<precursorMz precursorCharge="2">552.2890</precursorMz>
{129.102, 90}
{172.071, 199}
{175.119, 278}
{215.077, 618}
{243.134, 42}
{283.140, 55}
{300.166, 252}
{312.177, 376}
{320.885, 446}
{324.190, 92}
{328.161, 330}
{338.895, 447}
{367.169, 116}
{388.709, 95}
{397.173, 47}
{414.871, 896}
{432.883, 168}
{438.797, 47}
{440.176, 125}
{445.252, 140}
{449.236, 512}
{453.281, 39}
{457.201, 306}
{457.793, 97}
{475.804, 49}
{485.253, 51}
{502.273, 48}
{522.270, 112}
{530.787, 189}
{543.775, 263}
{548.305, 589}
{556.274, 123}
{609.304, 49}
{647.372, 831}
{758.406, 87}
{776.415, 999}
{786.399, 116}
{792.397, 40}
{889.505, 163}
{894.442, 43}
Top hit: (carb)-GNLEVVHHR (0.99)
Precursor mass error: +0.2 ppm
Explained intensity: 66%
Species: Homo sapiens
Measured neutral mass: 1102.563 Da
Residues whose order the peaks leave open: none
Peak identities: 776.415: y6, 647.372: y5, 215.077: b2, 548.305: y4, 449.236: y3, 312.177: y2, 328.161: b3, 457.201: b4, 175.119: y1, 543.775: precursor-17^2, 300.166: a3, 889.505: y7, 445.252: y7^2, 440.176: b4-17, 556.274: b5, 388.709: y6^2, 324.190: y5^2, 758.406: y6-18, 502.273: y8^2, 243.134: int. LE, 792.397: b7

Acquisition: The biological material was derived from Homo sapiens. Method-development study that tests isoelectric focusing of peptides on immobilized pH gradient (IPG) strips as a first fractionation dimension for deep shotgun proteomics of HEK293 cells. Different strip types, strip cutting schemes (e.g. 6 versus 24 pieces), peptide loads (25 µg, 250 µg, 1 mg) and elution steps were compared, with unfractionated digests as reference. Conditions of this sample: run type: fraction series; strain: HEK293; material: cells; fraction: 17. Protease for the digest: trypsin. Fragmentation by HCD.